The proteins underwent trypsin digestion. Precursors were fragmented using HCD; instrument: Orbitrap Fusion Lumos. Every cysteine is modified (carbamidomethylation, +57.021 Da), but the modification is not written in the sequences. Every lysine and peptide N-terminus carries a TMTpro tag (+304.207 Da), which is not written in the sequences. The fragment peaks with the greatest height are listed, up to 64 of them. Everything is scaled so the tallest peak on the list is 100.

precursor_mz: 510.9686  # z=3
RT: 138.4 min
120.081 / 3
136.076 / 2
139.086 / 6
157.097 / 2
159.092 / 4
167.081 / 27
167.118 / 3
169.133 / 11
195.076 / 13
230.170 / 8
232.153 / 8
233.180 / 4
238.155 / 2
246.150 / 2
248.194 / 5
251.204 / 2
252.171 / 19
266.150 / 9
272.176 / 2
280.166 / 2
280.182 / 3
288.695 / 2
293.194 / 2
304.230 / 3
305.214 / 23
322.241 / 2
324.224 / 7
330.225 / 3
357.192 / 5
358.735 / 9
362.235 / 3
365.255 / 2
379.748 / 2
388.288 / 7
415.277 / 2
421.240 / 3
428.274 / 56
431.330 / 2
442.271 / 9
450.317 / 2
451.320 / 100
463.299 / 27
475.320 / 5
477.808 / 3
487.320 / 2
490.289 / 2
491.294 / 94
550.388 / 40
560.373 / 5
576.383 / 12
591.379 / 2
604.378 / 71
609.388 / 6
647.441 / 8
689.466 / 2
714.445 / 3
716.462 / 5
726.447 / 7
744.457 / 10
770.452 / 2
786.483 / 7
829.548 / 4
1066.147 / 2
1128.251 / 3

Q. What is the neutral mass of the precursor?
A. Multiplying (m/z − 1.00728) by 3 gives a neutral mass of 1529.884 Da.

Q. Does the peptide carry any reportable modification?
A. Yes, report phosphorylation on S4.

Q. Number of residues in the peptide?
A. Its length is 7 residues.

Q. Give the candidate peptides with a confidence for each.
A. WLIS[Phospho]PVK (0.99)

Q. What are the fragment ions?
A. imm(W) at 159.092; cleaved tag at 305.214; y(3)^2 at 324.224; y(4)-98^2 at 358.735; y(5)-98^2 at 415.277; y(1) at 451.320; a(1) at 463.299; b(1) at 491.294; y(2) at 550.388; a(2) at 576.383; b(2) at 604.378; y(3) at 647.441; a(3) at 689.466; y(4)-98 at 716.462; b(4)-98 at 786.483; y(5)-98 at 829.548

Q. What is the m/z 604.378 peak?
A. At m/z 604.378: b(2), corresponding to the first 2 residues (WL), charge 1+.